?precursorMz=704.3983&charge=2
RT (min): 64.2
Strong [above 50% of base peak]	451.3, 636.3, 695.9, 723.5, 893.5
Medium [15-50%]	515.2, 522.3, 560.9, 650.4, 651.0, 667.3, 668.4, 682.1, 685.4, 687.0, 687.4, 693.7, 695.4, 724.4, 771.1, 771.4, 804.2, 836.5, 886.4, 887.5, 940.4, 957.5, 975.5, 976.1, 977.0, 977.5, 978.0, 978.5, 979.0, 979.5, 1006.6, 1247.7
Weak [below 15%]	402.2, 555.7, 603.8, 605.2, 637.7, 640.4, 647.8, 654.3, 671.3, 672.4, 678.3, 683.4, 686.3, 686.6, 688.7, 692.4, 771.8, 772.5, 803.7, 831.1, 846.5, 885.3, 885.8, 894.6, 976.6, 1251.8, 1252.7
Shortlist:
#1 TWNLGLSNAK(tmtpro) (99%)
Calculated monoisotopic mass: 1406.7843 Da
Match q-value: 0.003
Measured neutral mass: 1406.782 Da
Order not shown by the fragments: T1-W2
Explained peaks: 451.3 is y1, 522.3 is y2, 636.3 is y3, 723.5 is y4, 836.5 is y5, 893.5 is y6, 1006.6 is y7, 560.9 is y8 2+, 402.2 is b3, 515.2 is b4, 685.4 is b6, 886.4 is b8, 957.5 is b9, 667.3 is b6-H2O, 668.4 is b6-NH3, 940.4 is b9-NH3, 695.9 is prec-H2O 2+, 686.3 is b6 13C, 724.4 is y4 13C, 887.5 is b8 13C, 894.6 is y6 13C

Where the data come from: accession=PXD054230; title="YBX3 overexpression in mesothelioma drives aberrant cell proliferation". The sample comes from Homo sapiens. Recorded for this sample: material: cultured cells; mixed conditions: mesothelioma patient-derived cell lines 7T, 8T, 13T and healthy primary control cells. The peptides come from proteins digested with trypsin. Instrument = Orbitrap Fusion Lumos; fragmentation = CID. MS2 resolution: low (0.5 m/z tolerance).